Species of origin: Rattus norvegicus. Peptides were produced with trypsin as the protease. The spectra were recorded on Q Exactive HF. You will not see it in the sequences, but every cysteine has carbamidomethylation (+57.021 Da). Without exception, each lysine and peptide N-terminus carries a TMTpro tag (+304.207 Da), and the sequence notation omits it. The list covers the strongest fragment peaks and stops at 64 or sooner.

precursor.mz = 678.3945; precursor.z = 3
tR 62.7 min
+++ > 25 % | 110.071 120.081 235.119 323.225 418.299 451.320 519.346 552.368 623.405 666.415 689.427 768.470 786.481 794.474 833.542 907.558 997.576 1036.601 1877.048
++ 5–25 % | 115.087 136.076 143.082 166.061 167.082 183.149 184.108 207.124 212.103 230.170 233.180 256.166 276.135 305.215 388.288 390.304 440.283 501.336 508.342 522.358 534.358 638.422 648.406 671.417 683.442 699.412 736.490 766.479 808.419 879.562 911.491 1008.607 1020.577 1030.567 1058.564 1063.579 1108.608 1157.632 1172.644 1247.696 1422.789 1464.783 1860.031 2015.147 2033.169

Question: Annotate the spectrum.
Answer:
ion	m/z
y1 +K	451.320
y2 +T	552.368
y3 +H	689.427
y4 +P	786.481
y6 +PN	997.576
b1 +L	418.299
b2 +T	519.346
b3 +F	666.415
b4 +Q	794.474
b5 +L	907.558
b6 +E	1036.601
b8 +PN	1247.696
y2-H2O	534.358
y3-H2O	671.417
y4-H2O	768.470
y7-H2O	1108.608
b2-H2O	501.336
b3-H2O	648.406
b10-NH3	1464.783
a1	390.304
a3	638.422
a4	766.479
a5	879.562
a6	1008.607
parent	2033.169
int(PN-CO)	184.108
int(PH-CO)	207.124
int(PN)	212.103
int(PH)	235.119
int(FQ)	276.135
H immonium	110.071
F immonium	120.081
intact tag	305.215

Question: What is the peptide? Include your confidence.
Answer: LTFQLEPNPHTK (almost certain, 99%)

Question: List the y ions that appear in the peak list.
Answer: y1, y2, y3, y4 and y6.

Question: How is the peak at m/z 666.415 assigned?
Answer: m/z 666.415 is identified as b3, representing the first 3 residues (LTF), charge 1+.

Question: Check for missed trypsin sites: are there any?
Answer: There are none.

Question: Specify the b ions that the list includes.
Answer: b1, b2, b3, b4, b5, b6 and b8.